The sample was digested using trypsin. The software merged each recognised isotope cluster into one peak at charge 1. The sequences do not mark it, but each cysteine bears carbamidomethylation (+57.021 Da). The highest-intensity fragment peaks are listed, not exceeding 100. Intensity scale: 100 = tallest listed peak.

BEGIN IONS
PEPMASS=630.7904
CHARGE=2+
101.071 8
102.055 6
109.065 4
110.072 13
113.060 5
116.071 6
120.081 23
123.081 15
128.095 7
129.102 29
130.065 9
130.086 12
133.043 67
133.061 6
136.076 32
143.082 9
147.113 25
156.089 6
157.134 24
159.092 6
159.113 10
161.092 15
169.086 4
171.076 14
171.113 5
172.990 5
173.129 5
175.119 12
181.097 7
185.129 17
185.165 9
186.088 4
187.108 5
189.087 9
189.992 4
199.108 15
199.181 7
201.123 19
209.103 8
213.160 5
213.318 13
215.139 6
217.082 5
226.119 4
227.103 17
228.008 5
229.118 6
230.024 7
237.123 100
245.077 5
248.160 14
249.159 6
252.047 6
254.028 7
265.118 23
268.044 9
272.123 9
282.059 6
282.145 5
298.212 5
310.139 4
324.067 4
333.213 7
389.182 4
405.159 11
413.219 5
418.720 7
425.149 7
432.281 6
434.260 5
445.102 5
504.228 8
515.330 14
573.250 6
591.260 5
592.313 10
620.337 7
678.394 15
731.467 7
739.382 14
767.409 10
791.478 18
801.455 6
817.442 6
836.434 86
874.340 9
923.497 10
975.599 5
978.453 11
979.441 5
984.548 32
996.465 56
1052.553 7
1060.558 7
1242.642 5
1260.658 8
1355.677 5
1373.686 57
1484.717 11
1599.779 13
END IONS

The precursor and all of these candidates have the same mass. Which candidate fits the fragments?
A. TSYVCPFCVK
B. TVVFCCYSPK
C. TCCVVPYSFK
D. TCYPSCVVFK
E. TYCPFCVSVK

E

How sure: 99%
Fragment annotation: a2 (237.123), y7 (836.434), imm. C(cam) (133.043), y8 (996.465), imm. Y (136.076), y1-H2O (129.102), y1 (147.113), b2 (265.118), imm. F (120.081), y6 (739.382), y1-NH3 (130.086), y8-H2O (978.453), internal-CPF (405.159), y5 (592.313), internal-PFCV (504.228), y3 (333.213), y7^2+ (418.720), b3 (425.149), y4 (432.281), internal-PFCVS (591.260), y8-NH3 (979.441)